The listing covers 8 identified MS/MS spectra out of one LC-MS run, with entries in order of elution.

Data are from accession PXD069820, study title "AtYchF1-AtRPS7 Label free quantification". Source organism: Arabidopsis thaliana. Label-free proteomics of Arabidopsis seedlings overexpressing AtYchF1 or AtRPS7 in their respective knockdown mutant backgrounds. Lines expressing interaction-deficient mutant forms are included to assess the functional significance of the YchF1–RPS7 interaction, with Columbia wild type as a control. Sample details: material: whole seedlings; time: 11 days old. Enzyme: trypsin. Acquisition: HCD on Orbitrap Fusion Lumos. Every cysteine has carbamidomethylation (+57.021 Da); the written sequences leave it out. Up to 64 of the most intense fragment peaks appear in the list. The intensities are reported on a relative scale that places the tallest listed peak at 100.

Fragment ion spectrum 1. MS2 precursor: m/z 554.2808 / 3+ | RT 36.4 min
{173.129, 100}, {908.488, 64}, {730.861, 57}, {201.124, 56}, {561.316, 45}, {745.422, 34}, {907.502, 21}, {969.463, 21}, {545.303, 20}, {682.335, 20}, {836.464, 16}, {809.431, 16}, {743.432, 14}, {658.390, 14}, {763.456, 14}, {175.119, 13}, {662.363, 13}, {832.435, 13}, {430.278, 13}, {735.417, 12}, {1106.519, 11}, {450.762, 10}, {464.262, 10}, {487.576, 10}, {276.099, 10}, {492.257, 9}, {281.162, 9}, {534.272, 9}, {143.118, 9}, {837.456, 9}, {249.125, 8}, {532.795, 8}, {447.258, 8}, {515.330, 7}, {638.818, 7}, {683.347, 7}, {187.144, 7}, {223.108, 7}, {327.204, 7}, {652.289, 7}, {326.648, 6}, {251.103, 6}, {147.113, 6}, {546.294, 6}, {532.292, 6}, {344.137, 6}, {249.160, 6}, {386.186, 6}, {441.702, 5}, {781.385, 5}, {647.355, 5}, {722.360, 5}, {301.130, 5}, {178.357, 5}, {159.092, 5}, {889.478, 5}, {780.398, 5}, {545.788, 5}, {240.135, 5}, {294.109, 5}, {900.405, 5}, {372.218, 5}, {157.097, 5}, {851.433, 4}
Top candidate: VTPSGLHCFTPAAFR
Conf.: very high
Peak annotations: a2 173.129 | y1 175.119 | b2 201.124 | PAA internal 240.135 | FT internal 249.125 | y5(2+) 281.162 | y4 464.262 | y13(3+) 487.576 | PSGLH internal 492.257 | y5 561.316 | y11(2+) 638.818 | PSGLHC internal 652.289 | y6 662.363 | y12(2+) 682.335 | y13(2+) 730.861 | y14(2+) 781.385 | y7 809.431 | y8 969.463 | y9 1106.519

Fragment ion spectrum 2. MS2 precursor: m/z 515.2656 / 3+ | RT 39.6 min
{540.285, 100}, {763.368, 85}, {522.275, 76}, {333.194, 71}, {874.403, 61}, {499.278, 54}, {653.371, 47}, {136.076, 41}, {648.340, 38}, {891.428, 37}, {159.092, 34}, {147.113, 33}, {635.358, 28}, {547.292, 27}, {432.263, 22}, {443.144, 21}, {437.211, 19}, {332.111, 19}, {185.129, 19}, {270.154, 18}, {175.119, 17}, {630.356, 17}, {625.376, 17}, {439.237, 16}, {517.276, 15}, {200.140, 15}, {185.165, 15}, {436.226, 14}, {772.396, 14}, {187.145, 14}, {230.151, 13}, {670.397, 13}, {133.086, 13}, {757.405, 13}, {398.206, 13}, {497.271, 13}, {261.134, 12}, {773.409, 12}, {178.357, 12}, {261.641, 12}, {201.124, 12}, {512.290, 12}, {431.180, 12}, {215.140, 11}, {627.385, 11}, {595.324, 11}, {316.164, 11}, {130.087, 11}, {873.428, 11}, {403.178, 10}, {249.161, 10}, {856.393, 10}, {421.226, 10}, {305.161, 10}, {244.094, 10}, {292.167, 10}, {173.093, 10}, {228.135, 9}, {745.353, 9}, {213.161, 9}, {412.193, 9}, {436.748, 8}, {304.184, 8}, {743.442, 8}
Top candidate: KYFTIQDTDVWK
Conf.: very high
Peak annotations: y1-17 130.087 | immonium Y 136.076 | y1 147.113 | immonium W 159.092 | TI-28 internal 187.145 | TI internal 215.140 | QD internal 244.094 | b4-18(2+) 261.641 | b2 292.167 | DTD internal 332.111 | y2 333.194 | YFT internal 412.193 | b3-18 421.226 | DTDV internal 431.180 | y3 432.263 | y7-18(2+) 437.211 | b3 439.237 | a4 512.290 | b4-18 522.275 | b4 540.285 | y4 547.292 | a5 625.376 | b5-18 635.358 | y5 648.340 | b5 653.371 | y6-18 745.353 | y6 763.368 | p(2+) 772.396 | y7-17 874.403 | y7 891.428

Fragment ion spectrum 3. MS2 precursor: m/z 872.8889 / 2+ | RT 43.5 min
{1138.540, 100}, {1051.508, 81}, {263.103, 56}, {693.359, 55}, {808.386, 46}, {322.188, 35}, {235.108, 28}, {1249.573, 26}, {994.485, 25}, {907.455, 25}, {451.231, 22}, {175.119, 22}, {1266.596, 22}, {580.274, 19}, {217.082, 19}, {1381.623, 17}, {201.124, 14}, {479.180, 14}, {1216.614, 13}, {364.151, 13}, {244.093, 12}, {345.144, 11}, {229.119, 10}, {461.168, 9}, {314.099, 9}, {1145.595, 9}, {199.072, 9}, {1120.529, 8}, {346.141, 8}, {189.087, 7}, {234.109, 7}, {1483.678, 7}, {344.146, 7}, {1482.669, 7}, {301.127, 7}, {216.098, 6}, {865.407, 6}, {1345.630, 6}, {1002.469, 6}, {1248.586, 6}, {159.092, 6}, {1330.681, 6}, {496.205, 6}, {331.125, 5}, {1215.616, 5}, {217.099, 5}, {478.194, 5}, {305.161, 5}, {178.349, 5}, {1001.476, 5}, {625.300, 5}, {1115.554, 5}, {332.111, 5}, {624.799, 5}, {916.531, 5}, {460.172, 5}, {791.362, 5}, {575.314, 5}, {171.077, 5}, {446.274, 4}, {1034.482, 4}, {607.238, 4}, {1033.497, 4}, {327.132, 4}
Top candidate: FDTDQSGSVDLEEFR
Conf.: very high
Peak annotations: y1 175.119 | DT-28 internal 189.087 | DT-18 internal 199.072 | DL-28 internal 201.124 | QS internal 216.098 | DT internal 217.082 | DL internal 229.119 | a2 235.108 | DQ internal 244.093 | b2 263.103 | y2-17 305.161 | DTD-18 internal 314.099 | y2 322.188 | TDQ-18 internal 327.132 | DQS internal 331.125 | DTD internal 332.111 | TDQ internal 345.144 | b3-18 346.141 | b3 364.151 | y3 451.231 | DTDQ internal 460.172 | b4-18 461.168 | b4 479.180 | y4 580.274 | b5 607.238 | y11-18(2+) 624.799 | y11-18(2+) 13C 625.300 | y5 693.359 | y6-17 791.362 | y6 808.386 | y7 907.455 | y8 994.485 | y9-18 1033.497 | y9-17 1034.482 | y9 1051.508 | y10-18 1120.529 | y10 1138.540 | y11-18 1248.586 | y11-17 1249.573 | y11 1266.596 | y12 1381.623 | y13 1482.669 | y13 13C 1483.678

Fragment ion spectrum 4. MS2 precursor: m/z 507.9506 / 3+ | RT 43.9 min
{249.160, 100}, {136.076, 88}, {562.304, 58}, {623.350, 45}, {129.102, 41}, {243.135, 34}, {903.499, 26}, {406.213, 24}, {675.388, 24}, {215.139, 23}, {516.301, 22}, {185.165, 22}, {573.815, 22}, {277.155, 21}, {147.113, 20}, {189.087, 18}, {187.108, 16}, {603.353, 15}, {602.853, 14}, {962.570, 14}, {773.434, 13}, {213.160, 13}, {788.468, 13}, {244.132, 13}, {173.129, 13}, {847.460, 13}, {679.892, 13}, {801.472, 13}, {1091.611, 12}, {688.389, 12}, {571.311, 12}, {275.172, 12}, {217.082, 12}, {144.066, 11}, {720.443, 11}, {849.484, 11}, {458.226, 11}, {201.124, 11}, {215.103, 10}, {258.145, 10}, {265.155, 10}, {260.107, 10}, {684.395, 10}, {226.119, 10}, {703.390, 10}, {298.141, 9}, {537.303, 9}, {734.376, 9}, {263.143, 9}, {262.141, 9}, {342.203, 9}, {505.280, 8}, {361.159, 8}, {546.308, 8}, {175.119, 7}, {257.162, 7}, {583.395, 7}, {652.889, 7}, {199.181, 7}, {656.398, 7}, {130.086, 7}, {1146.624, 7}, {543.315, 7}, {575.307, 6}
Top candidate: YIVDKDLLGVMQK
Conf.: very high
Peak annotations: y1-18 129.102 | y1-17 130.086 | immonium Y 136.076 | y1 147.113 | IV-28 internal 185.165 | VD-28 internal 187.108 | IV internal 213.160 | VD internal 215.103 | DK internal 244.132 | a2 249.160 | y2-18 257.162 | y2-17 258.145 | MQ internal 260.107 | y2 275.172 | b2 277.155 | DLL internal 342.203 | y3 406.213 | VDKD internal 458.226 | y4 505.280 | y9(2+) 516.301 | y5 562.304 | y10(2+) 573.815 | y11(2+) 623.350 | y6 675.388 | y12(2+) 679.892 | b6 734.376 | y7 788.468 | b7 847.460 | y8 903.499 | y10 1146.624
Looks chimeric with: DTVIELEFQGIKK [z=3] - b2 217.082 | y6 720.443 | y7 849.484 | y8 962.570 | y9 1091.611

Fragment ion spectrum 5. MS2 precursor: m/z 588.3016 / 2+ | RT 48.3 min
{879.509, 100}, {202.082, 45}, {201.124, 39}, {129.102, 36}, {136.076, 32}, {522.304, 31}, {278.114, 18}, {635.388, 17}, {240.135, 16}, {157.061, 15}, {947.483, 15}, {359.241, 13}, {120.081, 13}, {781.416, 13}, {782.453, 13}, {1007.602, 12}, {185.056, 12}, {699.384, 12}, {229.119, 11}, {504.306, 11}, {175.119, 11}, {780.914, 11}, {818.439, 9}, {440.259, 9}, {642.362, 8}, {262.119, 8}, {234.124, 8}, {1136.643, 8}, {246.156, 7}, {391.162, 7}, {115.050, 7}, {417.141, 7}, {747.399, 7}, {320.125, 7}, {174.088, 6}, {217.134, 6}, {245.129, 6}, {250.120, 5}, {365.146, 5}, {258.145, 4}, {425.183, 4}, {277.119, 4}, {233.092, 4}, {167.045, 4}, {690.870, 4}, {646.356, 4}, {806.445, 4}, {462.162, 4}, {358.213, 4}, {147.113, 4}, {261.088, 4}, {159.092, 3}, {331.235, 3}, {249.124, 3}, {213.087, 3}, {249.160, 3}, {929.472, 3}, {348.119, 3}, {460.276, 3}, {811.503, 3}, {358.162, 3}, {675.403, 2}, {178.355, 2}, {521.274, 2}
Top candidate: DIEATWEALK
Conf.: high
Peak annotations: y1-18 129.102 | y1 147.113 | immonium W 159.092 | a2 201.124 | b2 229.119 | y3 331.235 | b3 358.162 | y4 460.276 | y5 646.356 | y6 747.399 | y7 818.439 | y8-18 929.472 | y8 947.483
Looks chimeric with: SNYNFEKPFLYLAR [z=3] - y1 175.119 | b2 202.082 | y2 246.156 | y3 359.241 | b3 365.146 | y4 522.304 | y5 635.388 | y6 782.453 | y7 879.509 | y8 1007.602 | y9 1136.643

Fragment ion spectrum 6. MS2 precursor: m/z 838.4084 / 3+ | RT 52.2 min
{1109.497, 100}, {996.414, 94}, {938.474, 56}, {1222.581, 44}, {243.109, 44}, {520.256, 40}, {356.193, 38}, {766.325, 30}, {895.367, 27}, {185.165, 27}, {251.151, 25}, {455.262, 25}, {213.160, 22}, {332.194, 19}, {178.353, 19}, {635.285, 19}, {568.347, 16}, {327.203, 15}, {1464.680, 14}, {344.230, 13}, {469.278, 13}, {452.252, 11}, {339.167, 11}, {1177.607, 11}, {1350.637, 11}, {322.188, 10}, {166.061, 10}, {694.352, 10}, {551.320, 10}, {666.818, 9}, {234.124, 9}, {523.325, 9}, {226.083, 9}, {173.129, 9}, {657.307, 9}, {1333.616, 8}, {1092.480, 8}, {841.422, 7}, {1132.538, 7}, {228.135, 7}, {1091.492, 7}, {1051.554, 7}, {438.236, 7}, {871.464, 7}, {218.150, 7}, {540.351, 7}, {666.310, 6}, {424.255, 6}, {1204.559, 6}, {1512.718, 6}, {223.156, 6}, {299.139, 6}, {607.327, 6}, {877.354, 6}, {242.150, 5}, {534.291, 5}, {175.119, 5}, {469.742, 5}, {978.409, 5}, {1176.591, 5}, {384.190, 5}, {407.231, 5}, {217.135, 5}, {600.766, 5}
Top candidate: IHAWVQEHGGDTMIPFSGVFER
Conf.: high
Peak annotations: y1 175.119 | a2 223.156 | b2 251.151 | b3 322.188 | y6-17(2+) 339.167 | y8(2+) 469.742 | b12-18(2+) 657.307 | b12(2+) 666.310 | y6 694.352 | y7 841.422 | y8 938.474 | y9 1051.554 | y14 1512.718
Looks chimeric with: VLNQLLTEMDGMNAK [z=2] - b2 213.160 | y2 218.150 | b3 327.203 | y3 332.194 | b4 455.262 | y5 520.256 | b5 568.347 | y6 635.285 | y7 766.325 | y8 895.367 | y9 996.414 | y10 1109.497 | y11 1222.581 | y12 1350.637 | y13 1464.680

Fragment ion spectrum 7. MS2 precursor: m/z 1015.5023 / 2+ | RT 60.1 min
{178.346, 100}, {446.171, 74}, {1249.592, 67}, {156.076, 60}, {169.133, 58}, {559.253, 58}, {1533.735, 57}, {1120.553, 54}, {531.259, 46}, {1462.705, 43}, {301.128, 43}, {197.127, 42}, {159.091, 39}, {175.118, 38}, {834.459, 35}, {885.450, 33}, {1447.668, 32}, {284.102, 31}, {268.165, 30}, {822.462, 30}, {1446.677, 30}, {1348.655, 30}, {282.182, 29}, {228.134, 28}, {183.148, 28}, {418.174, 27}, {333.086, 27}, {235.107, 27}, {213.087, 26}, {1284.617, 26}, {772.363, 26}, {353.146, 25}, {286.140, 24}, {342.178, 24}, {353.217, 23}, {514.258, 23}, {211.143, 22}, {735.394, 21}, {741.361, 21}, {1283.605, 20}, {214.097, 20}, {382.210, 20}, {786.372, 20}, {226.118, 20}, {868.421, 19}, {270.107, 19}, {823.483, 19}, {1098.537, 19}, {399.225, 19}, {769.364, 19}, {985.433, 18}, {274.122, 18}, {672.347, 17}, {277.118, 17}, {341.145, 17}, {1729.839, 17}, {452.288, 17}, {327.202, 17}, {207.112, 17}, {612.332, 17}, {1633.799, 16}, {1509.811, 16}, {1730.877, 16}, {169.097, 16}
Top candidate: WNPVANVEGNDVWNFLR
Conf.: very high
Peak annotations: immonium W 159.091 | y1 175.118 | PVA internal 268.165 | b2-17 284.102 | VEG internal 286.140 | b2 301.128 | NPVA internal 382.210 | y5 735.394 | y6 834.459 | y9 1120.553 | y10 1249.592 | y11 1348.655 | y12 1462.705 | y13 1533.735 | y15 1729.839

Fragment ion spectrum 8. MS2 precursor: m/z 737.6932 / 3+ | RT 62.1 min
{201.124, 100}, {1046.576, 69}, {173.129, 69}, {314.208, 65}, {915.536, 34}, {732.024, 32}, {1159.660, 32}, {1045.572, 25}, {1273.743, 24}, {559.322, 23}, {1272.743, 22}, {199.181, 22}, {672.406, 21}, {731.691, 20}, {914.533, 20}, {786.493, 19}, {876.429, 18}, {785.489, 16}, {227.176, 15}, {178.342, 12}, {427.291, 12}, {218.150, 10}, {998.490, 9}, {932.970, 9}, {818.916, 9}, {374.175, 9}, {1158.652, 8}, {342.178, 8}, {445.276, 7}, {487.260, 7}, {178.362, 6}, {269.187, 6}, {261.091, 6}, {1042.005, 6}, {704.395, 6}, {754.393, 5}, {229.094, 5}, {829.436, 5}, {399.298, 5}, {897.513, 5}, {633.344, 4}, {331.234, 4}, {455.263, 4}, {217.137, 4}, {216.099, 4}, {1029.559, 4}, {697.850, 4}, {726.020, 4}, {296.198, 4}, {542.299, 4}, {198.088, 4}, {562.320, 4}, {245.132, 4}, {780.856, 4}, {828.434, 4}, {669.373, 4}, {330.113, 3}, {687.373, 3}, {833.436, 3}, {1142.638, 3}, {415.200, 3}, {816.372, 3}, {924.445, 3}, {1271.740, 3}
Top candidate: QSMLDEIEREFEAATNSLK
Conf.: very high
Peak annotations: b2-18 198.088 | b2 216.099 | b3-17 330.113 | y5 562.320 | y7-17 687.373 | y12(2+) 697.850 | y7 704.395 | p-18(3+) 731.691 | p-17(3+) 732.024 | y13(2+) 754.393 | b13-18(2+) 780.856 | b14-18(2+) 816.372 | y14(2+) 818.916 | y8 833.436 | y15(2+) 876.429 | y16(2+) 932.970 | y17(2+) 998.490 | y18(2+) 1042.005
Looks chimeric with: TVLIMELINNIAK [z=2] - b2 201.124 | y2 218.150 | b3 314.208 | y3 331.234 | b4 427.291 | y4 445.276 | y5 559.322 | y6 672.406 | y7 785.489 | y8 914.533 | y9 1045.572 | y10 1158.652 | y11 1271.740